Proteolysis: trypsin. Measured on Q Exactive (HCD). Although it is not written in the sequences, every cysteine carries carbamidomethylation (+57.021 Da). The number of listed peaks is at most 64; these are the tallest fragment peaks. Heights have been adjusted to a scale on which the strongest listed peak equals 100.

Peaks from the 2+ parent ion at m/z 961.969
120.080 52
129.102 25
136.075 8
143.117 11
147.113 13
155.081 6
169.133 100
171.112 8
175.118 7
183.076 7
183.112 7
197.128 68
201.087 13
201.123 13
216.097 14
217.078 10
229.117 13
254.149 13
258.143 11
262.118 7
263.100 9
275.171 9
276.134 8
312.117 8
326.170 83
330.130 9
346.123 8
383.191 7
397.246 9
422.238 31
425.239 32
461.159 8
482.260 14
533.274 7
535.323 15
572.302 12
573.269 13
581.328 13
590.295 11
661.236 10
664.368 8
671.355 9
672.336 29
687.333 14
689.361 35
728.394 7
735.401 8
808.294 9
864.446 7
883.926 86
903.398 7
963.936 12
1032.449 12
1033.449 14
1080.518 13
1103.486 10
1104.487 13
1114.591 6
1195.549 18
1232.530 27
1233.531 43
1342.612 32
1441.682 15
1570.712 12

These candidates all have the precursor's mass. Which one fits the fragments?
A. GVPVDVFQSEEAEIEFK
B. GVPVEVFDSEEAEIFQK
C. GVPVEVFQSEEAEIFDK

Best fit: B
For the b and y ions, the match counts are 4 for A, 17 for B and 10 for C.

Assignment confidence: near certain, 99%
Peak assignments: y15++ 883.926; int. PVE 326.170; F immonium 120.080; y11 1342.612; int. VPVE 425.239; y3 422.238; a2 129.102; y10 1195.549; y4 535.323; y12 1441.682; int. PVEVFD 687.333; b5 482.260; b3 254.149; y1 147.113; b6 581.328; y9 1080.518; y13 1570.712; y2-NH3 258.143; y2 275.171; int. EEA 330.130; int. SEE 346.123; y5 664.368; int. EEA-H2O 312.117; y6 735.401; b7 728.394; y7 864.446